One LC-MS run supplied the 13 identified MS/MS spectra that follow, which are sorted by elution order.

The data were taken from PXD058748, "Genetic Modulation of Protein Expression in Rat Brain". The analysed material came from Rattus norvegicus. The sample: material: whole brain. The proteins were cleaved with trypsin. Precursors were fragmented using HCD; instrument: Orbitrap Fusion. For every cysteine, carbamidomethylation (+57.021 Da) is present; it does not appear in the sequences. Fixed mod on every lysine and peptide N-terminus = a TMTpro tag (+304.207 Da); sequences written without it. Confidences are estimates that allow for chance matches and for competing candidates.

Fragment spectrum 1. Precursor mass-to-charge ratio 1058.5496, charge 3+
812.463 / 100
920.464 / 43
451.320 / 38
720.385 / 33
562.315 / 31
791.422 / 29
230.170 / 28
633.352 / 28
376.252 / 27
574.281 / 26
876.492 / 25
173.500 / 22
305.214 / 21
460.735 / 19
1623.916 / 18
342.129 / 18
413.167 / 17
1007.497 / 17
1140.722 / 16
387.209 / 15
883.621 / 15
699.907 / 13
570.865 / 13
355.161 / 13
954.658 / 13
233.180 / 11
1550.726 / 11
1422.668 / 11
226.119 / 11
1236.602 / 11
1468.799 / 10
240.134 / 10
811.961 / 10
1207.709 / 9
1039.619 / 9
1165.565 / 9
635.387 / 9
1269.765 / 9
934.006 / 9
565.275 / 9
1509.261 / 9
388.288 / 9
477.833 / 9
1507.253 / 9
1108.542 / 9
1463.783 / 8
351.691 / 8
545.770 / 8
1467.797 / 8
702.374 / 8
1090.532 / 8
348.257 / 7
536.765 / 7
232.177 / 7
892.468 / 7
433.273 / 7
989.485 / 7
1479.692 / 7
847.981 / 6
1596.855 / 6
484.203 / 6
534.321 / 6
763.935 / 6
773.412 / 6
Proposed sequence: AGEASAESTGAADGAPQEEGEAKK [confident]
Matched peaks:
* 226.119 = int. PQ
* 305.214 = whole tag
* 348.257 = a1
* 355.161 = int. PQE
* 376.252 = b1
* 433.273 = b2
* 451.320 = y1
* 477.833 = y3++
* 484.203 = int. PQEE
* 534.321 = a3
* 562.315 = b3
* 570.865 = y5++
* 633.352 = b4
* 635.387 = y6++
* 699.907 = y7++
* 702.374 = b5-H2O
* 720.385 = b5
* 763.935 = y8++
* 773.412 = b6-H2O
* 791.422 = b6
* 812.463 = y9++
* 847.981 = y10++
* 876.492 = y11++
* 883.621 = y2
* 892.468 = a7
* 920.464 = b7
* 934.006 = y12++
* 954.658 = y3
* 989.485 = b8-H2O
* 1007.497 = b8
* 1090.532 = b9-H2O
* 1108.542 = b9
* 1140.722 = y5
* 1165.565 = b10
* 1236.602 = b11
* 1269.765 = y6
* 1422.668 = b13
* 1479.692 = b14
* 1550.726 = b15
* 1623.916 = y9

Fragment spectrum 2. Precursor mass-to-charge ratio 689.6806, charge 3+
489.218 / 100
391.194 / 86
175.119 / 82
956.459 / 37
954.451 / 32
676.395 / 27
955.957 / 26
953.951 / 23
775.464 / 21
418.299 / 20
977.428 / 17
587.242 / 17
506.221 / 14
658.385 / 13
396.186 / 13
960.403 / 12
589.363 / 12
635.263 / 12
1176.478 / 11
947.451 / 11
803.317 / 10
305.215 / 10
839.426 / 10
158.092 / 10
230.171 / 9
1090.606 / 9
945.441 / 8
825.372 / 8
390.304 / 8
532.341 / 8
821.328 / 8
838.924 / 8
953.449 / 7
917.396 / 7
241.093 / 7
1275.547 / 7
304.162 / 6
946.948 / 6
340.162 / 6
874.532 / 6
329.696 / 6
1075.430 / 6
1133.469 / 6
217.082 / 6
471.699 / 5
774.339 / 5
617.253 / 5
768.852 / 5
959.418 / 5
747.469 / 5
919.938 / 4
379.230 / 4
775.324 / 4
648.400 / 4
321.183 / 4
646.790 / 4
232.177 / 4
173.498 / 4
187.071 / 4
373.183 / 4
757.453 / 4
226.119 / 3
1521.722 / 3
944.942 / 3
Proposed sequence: LNGSVVTDGEREDSER [confident]
Matched peaks:
* 158.092 = y1-NH3
* 175.119 = y1
* 187.071 = int. GE
* 217.082 = int. TD
* 304.162 = y2
* 305.215 = whole tag
* 373.183 = y3-H2O
* 390.304 = a1
* 391.194 = y3
* 396.186 = y6++
* 418.299 = b1
* 489.218 = y8++
* 506.221 = y4
* 532.341 = b2
* 589.363 = b3
* 617.253 = y5-H2O
* 635.263 = y5
* 646.790 = y11++
* 648.400 = a4
* 658.385 = b4-H2O
* 676.395 = b4
* 747.469 = a5
* 757.453 = b5-H2O
* 774.339 = y6-NH3
* 775.464 = b5
* 825.372 = y15++
* 838.924 = b13++
* 839.426 = b13++ isotope
* 874.532 = b6
* 959.418 = y8-H2O
* 960.403 = y8-NH3
* 977.428 = y8
* 1075.430 = y9-NH3
* 1090.606 = b8
* 1176.478 = y10-NH3
* 1275.547 = y11-NH3

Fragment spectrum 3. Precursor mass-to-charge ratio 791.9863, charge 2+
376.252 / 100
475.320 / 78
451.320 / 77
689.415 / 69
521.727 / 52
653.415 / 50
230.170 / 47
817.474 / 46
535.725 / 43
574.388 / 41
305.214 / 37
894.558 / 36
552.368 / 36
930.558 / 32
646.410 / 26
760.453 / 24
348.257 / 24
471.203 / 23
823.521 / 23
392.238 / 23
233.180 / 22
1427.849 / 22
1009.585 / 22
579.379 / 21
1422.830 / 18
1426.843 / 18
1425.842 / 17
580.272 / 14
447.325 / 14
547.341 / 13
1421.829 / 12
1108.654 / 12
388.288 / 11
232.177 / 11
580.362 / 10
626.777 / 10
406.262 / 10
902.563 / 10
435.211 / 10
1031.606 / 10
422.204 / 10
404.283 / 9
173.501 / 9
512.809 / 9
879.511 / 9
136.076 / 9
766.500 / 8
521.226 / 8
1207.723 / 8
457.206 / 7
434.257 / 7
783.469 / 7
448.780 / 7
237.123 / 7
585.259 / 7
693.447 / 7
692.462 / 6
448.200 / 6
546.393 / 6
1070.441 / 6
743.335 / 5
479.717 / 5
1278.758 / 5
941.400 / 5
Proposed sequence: AVVDAGITTK [confident]
Matched peaks:
* 305.214 = whole tag
* 348.257 = a1
* 376.252 = b1
* 447.325 = a2
* 451.320 = y1
* 475.320 = b2
* 546.393 = a3
* 552.368 = y2
* 574.388 = b3
* 653.415 = y3
* 689.415 = b4
* 760.453 = b5
* 766.500 = y4
* 783.469 = parent-NH3++
* 817.474 = b6
* 823.521 = y5
* 894.558 = y6
* 902.563 = a7
* 930.558 = b7
* 1009.585 = y7
* 1031.606 = b8
* 1108.654 = y8
* 1207.723 = y9

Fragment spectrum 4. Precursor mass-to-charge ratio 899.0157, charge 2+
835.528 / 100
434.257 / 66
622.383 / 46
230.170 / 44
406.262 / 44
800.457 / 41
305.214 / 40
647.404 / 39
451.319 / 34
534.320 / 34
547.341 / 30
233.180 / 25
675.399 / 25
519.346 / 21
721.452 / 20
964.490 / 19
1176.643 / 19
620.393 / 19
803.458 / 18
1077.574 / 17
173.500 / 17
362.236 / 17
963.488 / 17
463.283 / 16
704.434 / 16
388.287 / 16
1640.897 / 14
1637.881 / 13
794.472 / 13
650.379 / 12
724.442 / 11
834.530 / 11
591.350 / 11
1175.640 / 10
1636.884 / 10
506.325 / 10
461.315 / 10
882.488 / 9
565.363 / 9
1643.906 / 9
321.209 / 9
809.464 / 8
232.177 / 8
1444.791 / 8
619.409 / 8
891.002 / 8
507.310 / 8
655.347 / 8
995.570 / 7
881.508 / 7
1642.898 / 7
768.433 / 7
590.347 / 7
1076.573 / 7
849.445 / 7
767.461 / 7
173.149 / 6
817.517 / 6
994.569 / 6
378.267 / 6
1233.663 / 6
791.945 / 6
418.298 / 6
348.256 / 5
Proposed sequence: EIQQCLVGNK [confident]
Matched peaks:
* 305.214 = whole tag
* 406.262 = a1
* 434.257 = b1
* 451.319 = y1
* 519.346 = a2
* 547.341 = b2
* 565.363 = y2
* 622.383 = y3
* 647.404 = a3
* 675.399 = b3
* 721.452 = y4
* 803.458 = b4
* 817.517 = y5-NH3
* 834.530 = y5
* 963.488 = b5
* 964.490 = b5 isotope
* 994.569 = y6
* 995.570 = y6 isotope
* 1076.573 = b6
* 1175.640 = b7
* 1233.663 = y8-NH3

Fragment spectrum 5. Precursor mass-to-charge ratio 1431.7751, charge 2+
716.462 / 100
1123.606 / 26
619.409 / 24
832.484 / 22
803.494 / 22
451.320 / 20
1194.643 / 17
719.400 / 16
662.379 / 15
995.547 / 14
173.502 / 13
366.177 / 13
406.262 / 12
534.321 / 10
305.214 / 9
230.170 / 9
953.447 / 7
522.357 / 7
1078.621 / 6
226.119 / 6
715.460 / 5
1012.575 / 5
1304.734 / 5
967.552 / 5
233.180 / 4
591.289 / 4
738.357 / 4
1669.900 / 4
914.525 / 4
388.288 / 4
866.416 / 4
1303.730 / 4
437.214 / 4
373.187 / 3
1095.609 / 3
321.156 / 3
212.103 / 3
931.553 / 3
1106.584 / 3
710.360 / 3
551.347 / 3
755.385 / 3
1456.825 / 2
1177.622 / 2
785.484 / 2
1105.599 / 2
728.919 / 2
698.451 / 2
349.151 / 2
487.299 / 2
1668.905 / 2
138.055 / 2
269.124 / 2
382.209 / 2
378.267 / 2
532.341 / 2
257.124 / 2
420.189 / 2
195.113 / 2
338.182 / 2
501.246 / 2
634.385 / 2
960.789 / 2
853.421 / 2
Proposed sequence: TQQGLYQAPGPNPQFQSPPAK [confident]
Matched peaks:
* 195.113 = int. PP
* 212.103 = int. PN
* 226.119 = int. PQ
* 257.124 = int. QQ
* 269.124 = int. GPN
* 305.214 = whole tag
* 366.177 = int. PGPN
* 373.187 = int. PQF
* 378.267 = a1
* 406.262 = b1
* 437.214 = int. PNPQ
* 451.320 = y1
* 501.246 = int. PQFQ
* 522.357 = y2
* 534.321 = b2
* 591.289 = int. PGPNPQ
* 619.409 = y3
* 634.385 = a3
* 662.379 = b3
* 698.451 = y4-H2O
* 716.462 = y4
* 719.400 = b4
* 785.484 = y5-H2O
* 803.494 = y5
* 832.484 = b5
* 914.525 = y6-NH3
* 931.553 = y6
* 967.552 = a6
* 995.547 = b6
* 1078.621 = y7
* 1095.609 = a7
* 1105.599 = b7-H2O
* 1106.584 = b7-NH3
* 1123.606 = b7
* 1177.622 = b8-NH3
* 1194.643 = b8
* 1303.730 = y9
* 1304.734 = y9 isotope
* 1668.905 = y13
* 1669.900 = y13 isotope

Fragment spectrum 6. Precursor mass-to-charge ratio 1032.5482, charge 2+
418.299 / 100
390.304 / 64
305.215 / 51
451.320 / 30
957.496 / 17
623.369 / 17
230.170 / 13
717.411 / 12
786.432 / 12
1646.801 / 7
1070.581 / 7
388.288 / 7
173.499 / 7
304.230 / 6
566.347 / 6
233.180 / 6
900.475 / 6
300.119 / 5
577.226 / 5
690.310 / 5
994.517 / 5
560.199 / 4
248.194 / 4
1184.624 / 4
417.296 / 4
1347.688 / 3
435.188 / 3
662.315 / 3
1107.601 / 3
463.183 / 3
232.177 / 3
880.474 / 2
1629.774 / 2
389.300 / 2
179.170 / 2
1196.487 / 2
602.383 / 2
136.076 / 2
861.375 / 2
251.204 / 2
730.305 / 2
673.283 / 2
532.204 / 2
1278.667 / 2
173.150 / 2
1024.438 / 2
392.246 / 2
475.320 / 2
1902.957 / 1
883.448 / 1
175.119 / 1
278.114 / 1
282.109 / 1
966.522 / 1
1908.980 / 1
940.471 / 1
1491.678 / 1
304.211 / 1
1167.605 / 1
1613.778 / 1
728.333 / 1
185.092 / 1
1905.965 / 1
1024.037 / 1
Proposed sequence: IPSDYNLGNYGDK [confident]
Matched peaks:
* 136.076 = imm. Y
* 185.092 = int. PS
* 278.114 = int. YN
* 282.109 = int. PSD-H2O
* 300.119 = int. PSD
* 305.215 = whole tag
* 390.304 = a1
* 418.299 = b1
* 451.320 = y1
* 463.183 = int. PSDY
* 566.347 = y2
* 577.226 = int. PSDYN
* 602.383 = b3
* 623.369 = y3
* 690.310 = int. PSDYNL
* 717.411 = b4
* 786.432 = y4
* 880.474 = b5
* 883.448 = y5-NH3
* 900.475 = y5
* 940.471 = y6-NH3
* 957.496 = y6
* 966.522 = a6
* 994.517 = b6
* 1024.037 = parent-NH3++
* 1070.581 = y7
* 1107.601 = b7
* 1167.605 = y8-NH3
* 1184.624 = y8
* 1278.667 = b9
* 1347.688 = y9
* 1613.778 = b12
* 1629.774 = y12-NH3
* 1646.801 = y12

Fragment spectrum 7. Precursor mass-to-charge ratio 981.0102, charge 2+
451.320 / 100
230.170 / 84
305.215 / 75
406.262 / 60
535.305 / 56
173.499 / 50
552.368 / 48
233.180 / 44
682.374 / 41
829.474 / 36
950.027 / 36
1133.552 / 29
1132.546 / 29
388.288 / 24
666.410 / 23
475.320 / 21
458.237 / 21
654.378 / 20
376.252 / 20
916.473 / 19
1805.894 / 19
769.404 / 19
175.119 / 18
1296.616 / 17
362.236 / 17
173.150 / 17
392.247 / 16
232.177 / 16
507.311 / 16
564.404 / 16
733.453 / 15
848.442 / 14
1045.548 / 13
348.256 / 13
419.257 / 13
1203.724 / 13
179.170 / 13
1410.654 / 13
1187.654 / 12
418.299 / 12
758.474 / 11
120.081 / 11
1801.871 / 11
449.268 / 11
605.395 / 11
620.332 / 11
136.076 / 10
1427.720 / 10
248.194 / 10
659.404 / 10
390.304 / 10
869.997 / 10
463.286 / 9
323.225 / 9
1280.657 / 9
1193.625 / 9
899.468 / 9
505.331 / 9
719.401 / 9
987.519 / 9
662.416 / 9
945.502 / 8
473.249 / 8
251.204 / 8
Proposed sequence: TEFSFTDYNTK [confident]
Matched peaks:
* 120.081 = imm. F
* 136.076 = imm. Y
* 305.215 = whole tag
* 406.262 = b1
* 451.320 = y1
* 507.311 = a2
* 535.305 = b2
* 552.368 = y2
* 654.378 = a3
* 666.410 = y3
* 682.374 = b3
* 769.404 = b4
* 829.474 = y4
* 916.473 = b5
* 1045.548 = y6
* 1132.546 = b7
* 1133.552 = b7 isotope

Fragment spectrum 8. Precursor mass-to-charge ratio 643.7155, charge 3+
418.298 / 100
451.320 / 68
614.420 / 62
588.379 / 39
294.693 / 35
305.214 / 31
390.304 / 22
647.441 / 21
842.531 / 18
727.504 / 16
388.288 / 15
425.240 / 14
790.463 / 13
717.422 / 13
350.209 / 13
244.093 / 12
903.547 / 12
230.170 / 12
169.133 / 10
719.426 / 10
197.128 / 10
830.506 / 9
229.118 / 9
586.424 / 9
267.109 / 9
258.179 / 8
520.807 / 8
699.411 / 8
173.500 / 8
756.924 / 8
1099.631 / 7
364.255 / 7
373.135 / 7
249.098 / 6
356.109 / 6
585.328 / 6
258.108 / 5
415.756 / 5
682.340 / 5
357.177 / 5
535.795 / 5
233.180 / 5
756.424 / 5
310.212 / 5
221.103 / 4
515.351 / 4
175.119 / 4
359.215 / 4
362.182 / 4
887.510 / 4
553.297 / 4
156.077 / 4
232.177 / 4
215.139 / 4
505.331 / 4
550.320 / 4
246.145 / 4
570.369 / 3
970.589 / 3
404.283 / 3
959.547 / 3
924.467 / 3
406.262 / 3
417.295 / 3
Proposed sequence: LPVLDQELEHK [confident]
Matched peaks:
* 169.133 = int. PV-CO
* 197.128 = int. PV
* 229.118 = int. LD
* 244.093 = int. DQ
* 249.098 = int. EH-H2O
* 258.108 = int. QE
* 267.109 = int. EH
* 294.693 = y2++
* 305.214 = whole tag
* 310.212 = int. PVL
* 350.209 = y3-H2O++
* 357.177 = int. LDQ
* 359.215 = y3++
* 373.135 = int. DQE
* 390.304 = a1
* 415.756 = y4++
* 418.298 = b1
* 425.240 = int. PVLD
* 451.320 = y1
* 515.351 = b2
* 535.795 = y6-NH3++
* 553.297 = int. PVLDQ
* 570.369 = y2-H2O
* 586.424 = a3
* 588.379 = y2
* 614.420 = b3
* 682.340 = int. PVLDQE
* 699.411 = y3-H2O
* 717.422 = y3
* 727.504 = b4
* 756.424 = y10++
* 756.924 = y10++ isotope
* 830.506 = y4
* 842.531 = b5
* 959.547 = y5
* 970.589 = b6
* 1099.631 = b7

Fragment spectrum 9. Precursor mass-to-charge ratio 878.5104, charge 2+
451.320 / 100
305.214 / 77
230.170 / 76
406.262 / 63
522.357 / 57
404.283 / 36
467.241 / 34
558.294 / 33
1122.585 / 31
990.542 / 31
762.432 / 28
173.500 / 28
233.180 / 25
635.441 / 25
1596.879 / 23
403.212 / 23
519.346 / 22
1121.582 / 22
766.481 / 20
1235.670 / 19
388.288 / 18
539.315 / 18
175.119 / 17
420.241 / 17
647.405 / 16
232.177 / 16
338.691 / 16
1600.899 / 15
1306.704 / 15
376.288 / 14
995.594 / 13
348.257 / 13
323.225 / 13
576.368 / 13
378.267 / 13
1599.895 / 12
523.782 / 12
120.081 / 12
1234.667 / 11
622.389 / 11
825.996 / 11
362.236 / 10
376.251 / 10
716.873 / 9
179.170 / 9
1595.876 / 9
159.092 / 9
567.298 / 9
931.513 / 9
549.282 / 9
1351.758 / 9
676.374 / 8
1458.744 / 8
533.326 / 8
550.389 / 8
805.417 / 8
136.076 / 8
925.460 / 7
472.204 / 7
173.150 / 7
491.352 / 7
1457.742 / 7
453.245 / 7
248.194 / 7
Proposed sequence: TLGADDIMLAK [confident]
Matched peaks:
* 305.214 = whole tag
* 378.267 = a1
* 406.262 = b1
* 451.320 = y1
* 491.352 = a2
* 519.346 = b2
* 522.357 = y2
* 576.368 = b3
* 635.441 = y3
* 647.405 = b4
* 762.432 = b5
* 766.481 = y4
* 990.542 = b7
* 1121.582 = b8
* 1234.667 = b9

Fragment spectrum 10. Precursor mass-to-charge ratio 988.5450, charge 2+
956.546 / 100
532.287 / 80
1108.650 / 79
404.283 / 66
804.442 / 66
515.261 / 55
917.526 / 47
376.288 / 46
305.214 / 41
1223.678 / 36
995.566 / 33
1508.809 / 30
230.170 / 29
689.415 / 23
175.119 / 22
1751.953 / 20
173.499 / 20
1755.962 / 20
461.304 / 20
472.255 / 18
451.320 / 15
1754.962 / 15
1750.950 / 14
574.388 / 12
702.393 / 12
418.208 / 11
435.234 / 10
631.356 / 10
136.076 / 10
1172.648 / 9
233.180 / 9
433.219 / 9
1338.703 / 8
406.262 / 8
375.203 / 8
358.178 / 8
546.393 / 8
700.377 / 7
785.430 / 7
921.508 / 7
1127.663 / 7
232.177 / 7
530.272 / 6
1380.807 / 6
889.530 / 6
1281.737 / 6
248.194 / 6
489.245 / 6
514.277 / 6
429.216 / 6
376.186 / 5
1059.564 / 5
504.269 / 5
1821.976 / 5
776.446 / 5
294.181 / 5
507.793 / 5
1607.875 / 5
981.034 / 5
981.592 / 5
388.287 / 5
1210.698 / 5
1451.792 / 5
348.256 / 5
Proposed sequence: VGLDDLPLM[+15.9949]AVPPYR [confident]
Matched peaks:
* 136.076 = imm. Y
* 175.119 = y1
* 294.181 = int. VPP
* 305.214 = whole tag
* 358.178 = int. PLM[+15.9949]
* 376.288 = a1
* 404.283 = b1
* 418.208 = y3-NH3
* 429.216 = int. PLM[+15.9949]A
* 435.234 = y3
* 461.304 = b2
* 514.277 = y4-H2O
* 515.261 = y4-NH3
* 532.287 = y4
* 546.393 = a3
* 574.388 = b3
* 631.356 = y5
* 689.415 = b4
* 702.393 = y6
* 776.446 = a5
* 785.430 = y7-CH4SO
* 804.442 = b5
* 889.530 = a6
* 917.526 = b6
* 956.546 = parent-CH4SO++
* 995.566 = y9-CH4SO
* 1059.564 = y9
* 1108.650 = y10-CH4SO
* 1127.663 = b8
* 1172.648 = y10
* 1210.698 = b9-CH4SO
* 1223.678 = y11-CH4SO
* 1281.737 = b10-CH4SO
* 1338.703 = y12-CH4SO
* 1380.807 = b11-CH4SO
* 1451.792 = y13-CH4SO
* 1508.809 = y14-CH4SO

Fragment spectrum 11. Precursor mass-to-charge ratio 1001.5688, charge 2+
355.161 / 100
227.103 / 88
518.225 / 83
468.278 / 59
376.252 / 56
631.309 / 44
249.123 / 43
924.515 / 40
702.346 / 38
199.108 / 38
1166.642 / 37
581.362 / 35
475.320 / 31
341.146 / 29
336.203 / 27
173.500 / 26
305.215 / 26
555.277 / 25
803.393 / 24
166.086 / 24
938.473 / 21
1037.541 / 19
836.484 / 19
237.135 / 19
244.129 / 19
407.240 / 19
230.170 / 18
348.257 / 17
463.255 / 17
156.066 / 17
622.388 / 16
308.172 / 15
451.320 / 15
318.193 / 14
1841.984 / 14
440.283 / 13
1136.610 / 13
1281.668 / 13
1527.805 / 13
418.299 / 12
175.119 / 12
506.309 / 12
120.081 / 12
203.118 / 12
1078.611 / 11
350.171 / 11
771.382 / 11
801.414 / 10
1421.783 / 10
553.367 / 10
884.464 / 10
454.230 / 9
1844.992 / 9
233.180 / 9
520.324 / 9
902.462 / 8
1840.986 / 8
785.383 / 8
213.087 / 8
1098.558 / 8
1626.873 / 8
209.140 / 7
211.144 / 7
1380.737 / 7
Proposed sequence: YIPLIVDICCK [probable]
Matched peaks:
* 305.215 = whole tag
* 440.283 = a1
* 451.320 = y1
* 468.278 = b1
* 553.367 = a2
* 581.362 = b2
* 771.382 = y3
* 884.464 = y4
* 1098.558 = y6
* 1421.783 = y9

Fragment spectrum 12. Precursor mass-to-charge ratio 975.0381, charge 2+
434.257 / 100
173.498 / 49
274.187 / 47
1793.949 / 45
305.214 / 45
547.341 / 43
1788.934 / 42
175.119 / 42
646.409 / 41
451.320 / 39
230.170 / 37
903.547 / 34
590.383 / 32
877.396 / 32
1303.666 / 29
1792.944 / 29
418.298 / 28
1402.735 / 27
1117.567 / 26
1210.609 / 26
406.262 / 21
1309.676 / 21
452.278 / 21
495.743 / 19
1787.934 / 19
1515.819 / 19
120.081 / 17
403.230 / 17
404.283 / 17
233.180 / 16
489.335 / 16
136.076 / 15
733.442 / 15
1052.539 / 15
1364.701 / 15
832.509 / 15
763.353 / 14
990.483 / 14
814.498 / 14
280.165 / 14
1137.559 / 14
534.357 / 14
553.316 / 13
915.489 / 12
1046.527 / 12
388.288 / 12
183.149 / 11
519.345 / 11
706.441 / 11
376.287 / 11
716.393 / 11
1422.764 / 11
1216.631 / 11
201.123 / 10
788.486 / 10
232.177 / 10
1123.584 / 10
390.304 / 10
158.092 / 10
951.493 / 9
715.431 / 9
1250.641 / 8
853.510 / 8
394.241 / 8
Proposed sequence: EIVSVAMAQALEEVR [confident]
Matched peaks:
* 158.092 = y1-NH3
* 175.119 = y1
* 274.187 = y2
* 305.214 = whole tag
* 403.230 = y3
* 406.262 = a1
* 434.257 = b1
* 519.345 = a2
* 547.341 = b2
* 646.409 = b3
* 715.431 = b4-H2O
* 716.393 = y6
* 733.442 = b4
* 814.498 = b5-H2O
* 832.509 = b5
* 903.547 = b6
* 915.489 = y8
* 1046.527 = y9
* 1117.567 = y10
* 1216.631 = y11
* 1303.666 = y12
* 1402.735 = y13
* 1515.819 = y14

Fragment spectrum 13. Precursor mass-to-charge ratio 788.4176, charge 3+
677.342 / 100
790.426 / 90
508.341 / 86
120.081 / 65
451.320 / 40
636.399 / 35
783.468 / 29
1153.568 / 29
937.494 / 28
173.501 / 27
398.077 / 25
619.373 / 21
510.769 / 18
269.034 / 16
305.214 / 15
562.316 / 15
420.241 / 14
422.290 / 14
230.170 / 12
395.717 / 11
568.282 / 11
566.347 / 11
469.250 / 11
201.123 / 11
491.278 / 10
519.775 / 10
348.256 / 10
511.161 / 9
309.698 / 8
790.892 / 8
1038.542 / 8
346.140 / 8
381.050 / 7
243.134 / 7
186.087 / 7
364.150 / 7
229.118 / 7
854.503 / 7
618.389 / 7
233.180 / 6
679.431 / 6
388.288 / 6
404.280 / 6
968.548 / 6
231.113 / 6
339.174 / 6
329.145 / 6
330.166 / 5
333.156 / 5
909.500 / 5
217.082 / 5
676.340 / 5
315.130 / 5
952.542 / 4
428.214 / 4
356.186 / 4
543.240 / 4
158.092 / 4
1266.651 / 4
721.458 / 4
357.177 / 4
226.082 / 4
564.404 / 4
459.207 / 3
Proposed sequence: DAADLFTDLENAFQGK [confident]
Matched peaks:
* 120.081 = imm. F
* 158.092 = int. NA-CO
* 186.087 = int. NA
* 201.123 = int. DL-CO
* 217.082 = int. TD
* 229.118 = int. DL
* 243.134 = int. LE
* 305.214 = whole tag
* 315.130 = int. ENA
* 330.166 = int. TDL
* 333.156 = int. NAF
* 346.140 = int. FTD-H2O
* 357.177 = int. LEN
* 364.150 = int. FTD
* 420.241 = b1
* 428.214 = int. LENA
* 451.320 = y1
* 459.207 = int. TDLE
* 491.278 = b2
* 508.341 = y2
* 562.316 = b3
* 618.389 = y3-H2O
* 619.373 = y3-NH3
* 636.399 = y3
* 677.342 = b4
* 783.468 = y4
* 790.426 = b5
* 854.503 = y5
* 909.500 = a6
* 937.494 = b6
* 968.548 = y6
* 1038.542 = b7
* 1153.568 = b8
* 1266.651 = b9